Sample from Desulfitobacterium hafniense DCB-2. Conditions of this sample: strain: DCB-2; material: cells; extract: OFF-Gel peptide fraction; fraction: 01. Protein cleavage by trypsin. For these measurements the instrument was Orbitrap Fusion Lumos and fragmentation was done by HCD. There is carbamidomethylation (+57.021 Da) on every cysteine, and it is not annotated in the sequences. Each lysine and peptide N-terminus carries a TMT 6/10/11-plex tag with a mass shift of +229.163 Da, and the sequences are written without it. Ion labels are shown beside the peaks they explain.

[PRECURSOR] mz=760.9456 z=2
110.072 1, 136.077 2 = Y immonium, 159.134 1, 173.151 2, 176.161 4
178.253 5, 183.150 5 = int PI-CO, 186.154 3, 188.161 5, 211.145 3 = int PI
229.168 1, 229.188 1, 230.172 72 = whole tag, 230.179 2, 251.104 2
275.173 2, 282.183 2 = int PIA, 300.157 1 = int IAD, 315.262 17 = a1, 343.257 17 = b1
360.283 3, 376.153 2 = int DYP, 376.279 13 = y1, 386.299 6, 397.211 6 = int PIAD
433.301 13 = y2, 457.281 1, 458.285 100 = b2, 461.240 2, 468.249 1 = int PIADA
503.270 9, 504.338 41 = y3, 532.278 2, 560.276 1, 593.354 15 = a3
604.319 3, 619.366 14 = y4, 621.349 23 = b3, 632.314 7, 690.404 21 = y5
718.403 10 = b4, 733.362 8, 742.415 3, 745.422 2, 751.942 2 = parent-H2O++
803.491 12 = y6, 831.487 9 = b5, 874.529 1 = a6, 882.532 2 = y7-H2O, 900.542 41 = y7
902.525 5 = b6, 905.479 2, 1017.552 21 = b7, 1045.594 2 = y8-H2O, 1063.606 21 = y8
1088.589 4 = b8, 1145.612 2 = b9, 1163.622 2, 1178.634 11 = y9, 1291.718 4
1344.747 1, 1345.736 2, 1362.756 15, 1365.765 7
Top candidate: IDYPIADAGK
Confidence: secure
Chemical formula: C64[13C]8H115N13[15N]2O20; Calculated mass: 1519.8652 Da; Error: +7.5 ppm; Intensity explained: 82%; Cleavages seen: 9 of 9; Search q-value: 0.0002; Protein: Carbon monoxide dehydrogenase (Dhaf_0882, B8FX59); Location: 110-119